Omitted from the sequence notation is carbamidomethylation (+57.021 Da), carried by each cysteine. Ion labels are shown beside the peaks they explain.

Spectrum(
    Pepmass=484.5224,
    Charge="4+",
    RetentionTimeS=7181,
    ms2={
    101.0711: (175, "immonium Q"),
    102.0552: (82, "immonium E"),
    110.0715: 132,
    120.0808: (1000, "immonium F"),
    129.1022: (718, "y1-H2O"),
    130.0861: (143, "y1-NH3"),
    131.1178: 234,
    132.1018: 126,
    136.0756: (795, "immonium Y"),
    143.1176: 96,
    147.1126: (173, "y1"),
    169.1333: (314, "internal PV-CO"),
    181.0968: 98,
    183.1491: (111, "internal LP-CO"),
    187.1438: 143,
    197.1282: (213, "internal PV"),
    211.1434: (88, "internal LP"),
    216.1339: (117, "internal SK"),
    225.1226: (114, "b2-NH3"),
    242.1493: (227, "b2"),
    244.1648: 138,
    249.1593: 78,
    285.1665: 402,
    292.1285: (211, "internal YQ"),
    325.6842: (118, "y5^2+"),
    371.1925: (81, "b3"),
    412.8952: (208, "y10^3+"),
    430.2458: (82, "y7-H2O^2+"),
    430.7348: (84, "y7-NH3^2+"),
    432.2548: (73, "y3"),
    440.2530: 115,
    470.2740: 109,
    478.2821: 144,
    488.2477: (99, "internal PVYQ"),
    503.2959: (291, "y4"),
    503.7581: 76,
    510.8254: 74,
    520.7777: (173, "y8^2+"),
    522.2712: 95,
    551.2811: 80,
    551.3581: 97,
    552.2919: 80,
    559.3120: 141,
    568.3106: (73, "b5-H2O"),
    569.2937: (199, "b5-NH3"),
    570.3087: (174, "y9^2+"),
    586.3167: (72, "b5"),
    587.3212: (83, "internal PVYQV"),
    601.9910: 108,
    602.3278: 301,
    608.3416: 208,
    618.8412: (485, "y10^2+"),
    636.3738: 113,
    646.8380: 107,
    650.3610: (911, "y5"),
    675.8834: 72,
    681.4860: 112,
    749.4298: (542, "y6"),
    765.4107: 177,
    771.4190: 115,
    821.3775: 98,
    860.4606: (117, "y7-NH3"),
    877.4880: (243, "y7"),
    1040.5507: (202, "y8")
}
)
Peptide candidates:
  IQESKLPVYQVFAREK: very strong, 99%
Modifications: none | Calculated mass: 1934.0625 Da | Share of listed intensity explained: 69% | Bonds covered: 12 of 15 | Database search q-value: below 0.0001 | Order not shown by the fragments: I1-Q2, S4-K5, R14-E15

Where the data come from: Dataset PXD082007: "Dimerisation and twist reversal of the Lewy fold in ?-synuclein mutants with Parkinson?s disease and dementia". The sample comes from Homo sapiens. The sample: material: brain; extract: sarkosyl-insoluble fraction; clinical group: Parkinson's disease; method: label-free LC-MS/MS, Q Exactive Plus. The proteins underwent trypsin digestion. Peptides were fragmented with HCD.